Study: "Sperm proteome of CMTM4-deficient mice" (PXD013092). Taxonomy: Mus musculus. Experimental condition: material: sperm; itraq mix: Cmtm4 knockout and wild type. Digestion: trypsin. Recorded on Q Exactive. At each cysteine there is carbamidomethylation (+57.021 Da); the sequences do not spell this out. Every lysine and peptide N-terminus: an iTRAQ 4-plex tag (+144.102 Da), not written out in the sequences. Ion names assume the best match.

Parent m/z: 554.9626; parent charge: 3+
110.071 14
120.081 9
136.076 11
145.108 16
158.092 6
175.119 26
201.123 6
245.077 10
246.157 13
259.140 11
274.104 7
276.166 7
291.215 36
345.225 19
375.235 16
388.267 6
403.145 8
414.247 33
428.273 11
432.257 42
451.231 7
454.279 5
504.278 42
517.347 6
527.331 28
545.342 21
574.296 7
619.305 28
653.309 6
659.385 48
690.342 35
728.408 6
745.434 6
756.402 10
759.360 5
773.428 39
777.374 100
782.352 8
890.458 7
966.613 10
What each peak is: 175.119 y1+ +R, 276.166 y2+ +T, 375.235 y3+ +V, 504.278 y4+ +E, 619.305 y5+ +D, 690.342 y6+ +A, 777.374 y7+ +S, 890.458 y8+ +L, 246.157 b1+ +T, 345.225 b2+ +V, 432.257 b3+ +S, 545.342 b4+ +L, 659.385 b5+ +N, 773.428 b6+ +N, 158.092 y1-NH3+, 259.140 y2-NH3+, 759.360 y7-H2O+, 414.247 b3-H2O+, 527.331 b4-H2O+, 756.402 b6-NH3+, 517.347 a4+, 745.434 a6+, 201.123 int. SL, 245.077 int. DE, 274.104 int. SAD, 403.145 int. SADE, 145.108 whole tag
Shortlist:
- TVSLNNLSADEVTR 0.99
Mods: only the fixed ones; Calculated monoisotopic mass: 1661.8706 Da; Error: -2.8 ppm; Matched intensity: 81%; Protein's organism: Mus musculus; Precursor neutral mass: 1661.866 Da; Residues the ladder does not order: none